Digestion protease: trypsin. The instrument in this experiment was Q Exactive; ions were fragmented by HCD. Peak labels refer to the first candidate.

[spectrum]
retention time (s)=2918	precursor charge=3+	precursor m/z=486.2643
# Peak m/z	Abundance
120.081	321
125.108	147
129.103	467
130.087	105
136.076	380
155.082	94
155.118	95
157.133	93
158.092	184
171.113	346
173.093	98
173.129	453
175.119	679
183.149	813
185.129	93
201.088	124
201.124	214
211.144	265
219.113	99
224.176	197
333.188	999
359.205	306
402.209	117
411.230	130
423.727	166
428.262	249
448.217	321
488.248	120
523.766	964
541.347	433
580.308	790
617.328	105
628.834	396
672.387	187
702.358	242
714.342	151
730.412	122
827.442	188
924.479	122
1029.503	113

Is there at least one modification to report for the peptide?
None to report.

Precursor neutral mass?
1455.771 Da, calculated as (m/z − 1.00728) × 3.

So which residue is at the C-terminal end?
Arginine, symbol R.

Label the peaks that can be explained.
internal LA-CO (157.13); y1-NH3 (158.09); internal AE-CO (173.09); a2 (173.13); y1 (175.12); internal PL-CO (183.15); internal LA (185.13); internal AE (201.09); b2 (201.12); internal PL (211.14); y3 (333.19); y6 2+ (359.21); y7 2+ (423.73); y4 (448.22); y8 2+ (488.25); y9 2+ (523.77); y10 2+ (580.31); y11 2+ (628.83); y9-NH3 (1029.50)

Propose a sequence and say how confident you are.
LSPLAEELRDSAR (prob. 99%)

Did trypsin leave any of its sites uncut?
Number missed: 1, directly after R9.

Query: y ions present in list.
y1, y3, y4, y6, y7, y8, y9, y10 and y11.